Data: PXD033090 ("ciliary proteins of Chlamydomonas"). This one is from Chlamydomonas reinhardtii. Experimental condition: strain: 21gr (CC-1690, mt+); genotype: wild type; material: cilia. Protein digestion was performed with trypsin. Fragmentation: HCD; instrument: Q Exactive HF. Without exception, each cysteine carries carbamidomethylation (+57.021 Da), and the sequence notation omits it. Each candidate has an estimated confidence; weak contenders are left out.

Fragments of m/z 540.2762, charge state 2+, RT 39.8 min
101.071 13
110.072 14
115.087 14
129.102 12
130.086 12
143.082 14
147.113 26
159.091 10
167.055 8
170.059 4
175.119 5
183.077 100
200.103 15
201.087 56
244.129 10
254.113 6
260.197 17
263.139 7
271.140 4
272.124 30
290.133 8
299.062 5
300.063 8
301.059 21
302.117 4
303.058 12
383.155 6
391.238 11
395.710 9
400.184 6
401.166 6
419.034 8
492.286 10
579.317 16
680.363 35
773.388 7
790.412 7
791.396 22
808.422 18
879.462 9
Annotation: 101.071 -> imm Q, 115.087 -> internal AA-CO, 129.102 -> y1-H2O, 130.086 -> y1-NH3, 143.082 -> internal AA, 147.113 -> y1, 183.077 -> b2-H2O, 200.103 -> internal AQ, 201.087 -> b2, 244.129 -> a3, 254.113 -> b3-H2O, 260.197 -> y2, 271.140 -> internal AAQ, 272.124 -> b3, 290.133 -> internal TST, 383.155 -> b4-NH3, 391.238 -> y3, 395.710 -> y7-H2O++, 400.184 -> b4, 492.286 -> y4, 579.317 -> y5, 680.363 -> y6, 790.412 -> y7-H2O, 791.396 -> y7-NH3, 808.422 -> y7, 879.462 -> y8
Candidate peptides:
  [Acetyl]-SAAQTSTMLK: 99%
PTMs: acetylation on the N-terminus
Protein match: Flagellar-associated protein (CHLRE_02g095110v5, A8JEJ6)
Protein positions: 2-11
Precursor neutral mass: 1078.538 Da
Order not shown by the fragments: S1-A2